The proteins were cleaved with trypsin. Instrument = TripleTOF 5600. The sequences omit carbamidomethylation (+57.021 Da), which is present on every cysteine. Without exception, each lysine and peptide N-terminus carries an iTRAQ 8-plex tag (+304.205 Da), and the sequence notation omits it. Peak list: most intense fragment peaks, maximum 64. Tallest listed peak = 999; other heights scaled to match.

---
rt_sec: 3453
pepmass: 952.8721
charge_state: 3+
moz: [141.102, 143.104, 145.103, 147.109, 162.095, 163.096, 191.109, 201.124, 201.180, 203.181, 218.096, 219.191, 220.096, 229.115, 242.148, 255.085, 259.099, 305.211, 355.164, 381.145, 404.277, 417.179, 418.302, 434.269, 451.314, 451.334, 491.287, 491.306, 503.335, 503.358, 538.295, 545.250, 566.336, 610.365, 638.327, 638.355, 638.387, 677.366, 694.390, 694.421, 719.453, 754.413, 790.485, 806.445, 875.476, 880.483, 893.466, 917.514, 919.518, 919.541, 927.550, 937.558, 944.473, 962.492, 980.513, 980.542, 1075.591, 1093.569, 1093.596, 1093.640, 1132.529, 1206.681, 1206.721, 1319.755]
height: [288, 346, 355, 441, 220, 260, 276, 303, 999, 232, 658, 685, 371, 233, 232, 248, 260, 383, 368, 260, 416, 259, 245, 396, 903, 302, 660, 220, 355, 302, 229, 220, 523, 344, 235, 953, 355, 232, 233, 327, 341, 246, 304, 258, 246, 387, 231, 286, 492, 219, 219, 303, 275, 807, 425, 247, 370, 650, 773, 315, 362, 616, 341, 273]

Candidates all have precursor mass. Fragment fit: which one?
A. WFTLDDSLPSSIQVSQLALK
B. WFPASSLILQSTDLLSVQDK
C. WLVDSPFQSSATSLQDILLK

B.

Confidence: 99%
Assigned peaks: cleaved tag at 305.211; y1 at 451.314; b1 at 491.287; y2 at 566.336; a2 at 610.365; b2 at 638.355; y3-17 at 677.366; y3 at 694.390; b4 at 806.445; b5-18 at 875.476; y5 at 880.483; b5 at 893.466; b6-18 at 962.492; b6 at 980.513; b7-18 at 1075.591; b7 at 1093.596; b8 at 1206.681; b9 at 1319.755